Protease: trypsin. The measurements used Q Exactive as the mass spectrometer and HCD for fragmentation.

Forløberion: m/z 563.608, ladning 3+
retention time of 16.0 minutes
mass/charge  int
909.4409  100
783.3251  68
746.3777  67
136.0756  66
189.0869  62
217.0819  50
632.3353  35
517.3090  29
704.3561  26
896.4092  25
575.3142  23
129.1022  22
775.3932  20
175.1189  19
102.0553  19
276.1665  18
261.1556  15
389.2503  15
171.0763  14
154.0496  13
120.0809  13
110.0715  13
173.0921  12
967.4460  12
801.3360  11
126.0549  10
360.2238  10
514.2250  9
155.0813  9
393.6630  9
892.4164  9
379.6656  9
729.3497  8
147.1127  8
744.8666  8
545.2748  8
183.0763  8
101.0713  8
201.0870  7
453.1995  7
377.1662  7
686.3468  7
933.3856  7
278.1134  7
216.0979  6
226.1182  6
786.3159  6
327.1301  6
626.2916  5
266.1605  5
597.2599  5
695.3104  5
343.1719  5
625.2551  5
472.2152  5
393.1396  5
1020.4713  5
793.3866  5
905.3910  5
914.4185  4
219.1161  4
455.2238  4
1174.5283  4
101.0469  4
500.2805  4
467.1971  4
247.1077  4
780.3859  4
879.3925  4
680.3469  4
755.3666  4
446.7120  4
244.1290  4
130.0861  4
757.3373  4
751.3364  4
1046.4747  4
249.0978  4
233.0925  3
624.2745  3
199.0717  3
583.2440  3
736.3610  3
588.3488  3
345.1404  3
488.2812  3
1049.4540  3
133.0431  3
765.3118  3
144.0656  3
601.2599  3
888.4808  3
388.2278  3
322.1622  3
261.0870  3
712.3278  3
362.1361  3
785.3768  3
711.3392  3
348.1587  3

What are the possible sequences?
{"EAEERADIAESQVNK": 0.99}

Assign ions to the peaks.
imm. Q	101.0713
a1+	102.0553
y1-H2O+	129.1022
y1-NH3+	130.0861
y1+	147.1127
a2+	173.0921
b2-H2O+	183.0763
b2+	201.0870
y2-NH3+	244.1290
y2+	261.1556
int ESQ-H2O	327.1301
int RAD	343.1719
int ESQ	345.1404
y3+	360.2238
int ERAD	472.2152
y4+	488.2812
y5+	575.3142
b5-H2O+	597.2599
y12++	680.3469
y6-H2O+	686.3468
y6+	704.3561
y13-NH3++	736.3610
y13++	744.8666
y7+	775.3932
y14++	780.3859
b7-H2O+	783.3251
b7+	801.3360
y8+	888.4808
b8-H2O+	896.4092
b8+	914.4185
b9-H2O+	967.4460

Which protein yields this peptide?
Myosin-2 (MYH2, Q9UKX2), residues 1911 to 1925; the same sequence is also encoded elsewhere (other genes: 5).